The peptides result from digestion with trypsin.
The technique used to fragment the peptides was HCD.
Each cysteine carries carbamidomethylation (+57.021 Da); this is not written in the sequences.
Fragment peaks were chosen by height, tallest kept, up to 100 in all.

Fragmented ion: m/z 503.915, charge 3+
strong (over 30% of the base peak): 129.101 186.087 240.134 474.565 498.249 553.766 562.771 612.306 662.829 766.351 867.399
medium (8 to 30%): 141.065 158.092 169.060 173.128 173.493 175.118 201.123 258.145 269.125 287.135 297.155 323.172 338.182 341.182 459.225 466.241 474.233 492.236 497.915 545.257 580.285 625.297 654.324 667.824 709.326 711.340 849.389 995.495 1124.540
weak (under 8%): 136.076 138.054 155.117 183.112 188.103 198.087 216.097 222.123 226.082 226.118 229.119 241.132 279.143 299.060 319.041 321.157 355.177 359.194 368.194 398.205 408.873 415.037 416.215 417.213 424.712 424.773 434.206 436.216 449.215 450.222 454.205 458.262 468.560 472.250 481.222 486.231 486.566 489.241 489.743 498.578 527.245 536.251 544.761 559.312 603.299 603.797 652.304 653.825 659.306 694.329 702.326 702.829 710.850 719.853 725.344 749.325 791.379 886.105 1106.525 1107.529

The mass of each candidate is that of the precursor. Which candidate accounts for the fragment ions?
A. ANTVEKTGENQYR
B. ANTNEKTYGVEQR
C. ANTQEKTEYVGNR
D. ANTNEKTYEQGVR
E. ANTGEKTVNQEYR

ANTVEKTGENQYR, choice A. The b and y ion matches total 17 for A, 6 for B, 6 for C, 6 for D and 8 for E.

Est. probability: 0.99
Fragment annotation:
y7	867.399
y11++	662.829
y9++	562.771
y6	766.351
y8++	498.249
y10++	612.306
y9-H2O++	553.766
b2	186.087
int EK-H2O	240.134
y4	580.285
b2-NH3	169.060
int TV-CO	173.128
y8	995.495
y9	1124.540
int TV	201.123
int EKT-H2O	341.182
y12-NH3++	711.340
y2	338.182
y1	175.118
y7-H2O	849.389
b3-H2O	269.125
b3	287.135
y3	466.241
y5	709.326
y11-NH3++	654.324
int EK	258.145
a2	158.092
prec-H2O+++	497.915
y8-NH3++	489.743
y12++	719.853
y10-NH3++	603.797
y10-H2O++	603.299
int TV-H2O	183.112
y11-H2O++	653.825
y12-H2O++	710.850
y9-H2O isotope	1107.529
int NT	216.097
b4-H2O	368.194
int EKT	359.194
y6-NH3	749.325
int VE	229.119
Imm-Y	136.076
y3-NH3	449.215
y9-H2O	1106.525
y2-NH3	321.157
int NT-H2O	198.087
y7++	434.206
int NT-CO	188.103
y8-H2O++	489.241
int TVEK	458.262
int EKTG	416.215
b12-H2O++	659.306